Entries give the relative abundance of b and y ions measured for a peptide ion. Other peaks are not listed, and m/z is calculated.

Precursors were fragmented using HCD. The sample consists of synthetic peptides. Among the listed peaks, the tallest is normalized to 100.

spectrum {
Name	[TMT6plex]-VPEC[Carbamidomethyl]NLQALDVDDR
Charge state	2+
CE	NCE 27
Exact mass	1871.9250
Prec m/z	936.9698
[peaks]
175.119 | 24 <y_1>
290.146 | 45 <y_2>
329.239 | 100 <b_1>
405.173 | 4 <y_3>
504.241 | 27 <y_4>
555.334 | 5 <b_3>
619.268 | 4 <y_5>
715.365 | 1 <b_4>
732.352 | 3 <y_6>
772.854 | 19 <y_13++>
803.389 | 5 <y_7>
829.408 | 3 <b_5>
931.448 | 4 <y_8>
942.492 | 5 <b_6>
1044.532 | 2 <y_9>
1070.550 | 4 <b_7>
1141.587 | 3 <b_8>
1254.671 | 2 <b_9>
1318.606 | 3 <y_11>
1369.698 | 8 <b_10>
1544.701 | 28 <y_13>
1583.794 | 6 <b_12>
1698.821 | 3 <b_13>
}

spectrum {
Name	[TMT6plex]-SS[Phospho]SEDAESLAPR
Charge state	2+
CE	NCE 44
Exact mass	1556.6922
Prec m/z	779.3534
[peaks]
175.119 | 73 <y_1>
272.172 | 96 <y_2>
317.202 | 67 <b_1>
343.209 | 33 <y_3>
456.293 | 15 <y_4>
484.201 | 3 <b_2>
543.325 | 74 <y_5>
672.367 | 7 <y_6>
743.405 | 100 <y_7>
815.302 | 19 <b_5>
858.432 | 18 <y_8>
886.339 | 8 <b_6>
987.474 | 10 <y_9>
1015.382 | 5 <b_7>
1074.506 | 12 <y_10>
}

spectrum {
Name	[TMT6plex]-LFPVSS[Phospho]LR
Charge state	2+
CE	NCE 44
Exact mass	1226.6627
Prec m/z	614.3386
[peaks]
175.119 | 60 <y_1>
288.203 | 23 <y_2>
343.254 | 97 <b_1>
490.323 | 100 <b_2>
587.375 | 9 <b_3>
686.444 | 23 <b_4>
}

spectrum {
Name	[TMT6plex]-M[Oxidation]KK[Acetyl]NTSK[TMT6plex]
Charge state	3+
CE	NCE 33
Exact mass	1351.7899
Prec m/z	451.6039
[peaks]
338.207 | 83 <b_3++>
376.276 | 70 <y_1>
395.228 | 20 <b_4++>
424.756 | 4 <y_5++>
445.752 | 10 <b_5++>
463.308 | 100 <y_2>
505.301 | 49 <b_2>
564.355 | 69 <y_3>
675.406 | 8 <b_3>
678.398 | 41 <y_4>
789.449 | 4 <b_4>
848.504 | 3 <y_5>
}